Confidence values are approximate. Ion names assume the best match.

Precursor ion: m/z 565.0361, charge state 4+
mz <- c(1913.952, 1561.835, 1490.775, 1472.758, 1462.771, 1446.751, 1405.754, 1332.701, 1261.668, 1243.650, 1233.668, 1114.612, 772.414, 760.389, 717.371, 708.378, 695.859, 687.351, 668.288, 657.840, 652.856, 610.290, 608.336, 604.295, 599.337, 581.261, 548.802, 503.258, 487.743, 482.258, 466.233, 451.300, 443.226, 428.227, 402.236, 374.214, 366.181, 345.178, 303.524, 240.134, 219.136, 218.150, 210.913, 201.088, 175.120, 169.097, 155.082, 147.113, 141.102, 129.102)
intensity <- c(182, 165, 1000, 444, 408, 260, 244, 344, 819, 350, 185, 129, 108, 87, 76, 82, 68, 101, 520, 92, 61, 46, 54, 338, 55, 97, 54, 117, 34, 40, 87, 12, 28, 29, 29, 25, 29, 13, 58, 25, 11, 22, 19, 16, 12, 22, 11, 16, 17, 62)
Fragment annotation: 1490.775 b15, 1261.668 b12, 668.288 y6, 1472.758 b15-H2O, 1462.771 a15, 1243.650 b12-H2O, 1332.701 b13, 604.295 y6-CH4SO, 1233.668 a12, 1114.612 b11-H2O, 581.261 y5, 466.233 y4, 760.389 y8-CH4SO, 708.378 b14-H2O++, 129.102 y1-H2O, 428.227 b4, 402.236 y4-CH4SO, 218.150 y2, 169.097 internal-PA, 141.102 internal-PA-CO, 201.088 b2, 147.113 y1, 345.178 internal-TGVS
What it could be:
* EAARPAPRPVSEATGVSDTM[Oxidation]AK (high)
Molecular formula: C93H157N29O34S; Theoretical neutral mass: 2256.1168 Da; Mass error: -0.7 ppm; Matched intensity: 72%; Bonds covered: 10 of 21; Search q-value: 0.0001; Species: Chlamydomonas reinhardtii; Observed mass: 2256.115 Da; Order taken from the database: E1-A2, A3-R4, P5-E12, T14-G15, T19-M20

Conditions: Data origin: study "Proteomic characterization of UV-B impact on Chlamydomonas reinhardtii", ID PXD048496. Species sampled: Chlamydomonas reinhardtii. Sample conditions: material: cells, membrane-enriched pellet; treatment: control (UV-B blocked); time: 16 h; medium: High Salt Medium. Digestion was done with trypsin. The mass spectrometer was Q Exactive HF.